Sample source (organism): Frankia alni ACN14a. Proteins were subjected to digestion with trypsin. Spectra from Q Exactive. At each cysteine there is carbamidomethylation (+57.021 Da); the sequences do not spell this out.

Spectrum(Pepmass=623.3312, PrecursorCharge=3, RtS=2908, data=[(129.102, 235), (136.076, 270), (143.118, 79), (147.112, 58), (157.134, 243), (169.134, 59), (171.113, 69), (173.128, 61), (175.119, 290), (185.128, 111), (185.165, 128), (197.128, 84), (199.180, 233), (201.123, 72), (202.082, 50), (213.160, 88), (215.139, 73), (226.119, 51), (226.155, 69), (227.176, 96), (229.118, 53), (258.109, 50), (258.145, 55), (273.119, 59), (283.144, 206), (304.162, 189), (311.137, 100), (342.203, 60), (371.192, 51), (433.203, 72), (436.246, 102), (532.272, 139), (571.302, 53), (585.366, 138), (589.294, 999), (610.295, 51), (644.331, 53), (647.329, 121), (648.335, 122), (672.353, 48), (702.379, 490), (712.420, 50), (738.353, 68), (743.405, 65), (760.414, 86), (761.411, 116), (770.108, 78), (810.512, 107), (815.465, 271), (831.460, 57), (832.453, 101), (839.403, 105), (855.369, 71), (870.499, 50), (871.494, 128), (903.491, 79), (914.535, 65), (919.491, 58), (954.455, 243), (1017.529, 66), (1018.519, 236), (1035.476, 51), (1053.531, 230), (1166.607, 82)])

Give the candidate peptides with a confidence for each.
YFATKEDVVLLGVEER (99%)

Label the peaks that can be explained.
589.294 y5 | 702.379 y6 | 175.119 y1 | 815.465 y7 | 136.076 imm Y | 954.455 b8 | 199.180 internal-LL-28 | 1053.531 b9 | 283.144 a2 | 304.162 y2 | 532.272 y4 | 185.165 internal-VL-28 | 311.137 b2 | 227.176 internal-LL | 213.160 internal-VL | 1166.607 b10 | 143.118 internal-LG-28 | 433.203 y3 | 201.123 internal-VE-28 | 171.113 internal-LG | 914.535 y8 | 258.145 internal-KE | 229.118 internal-VE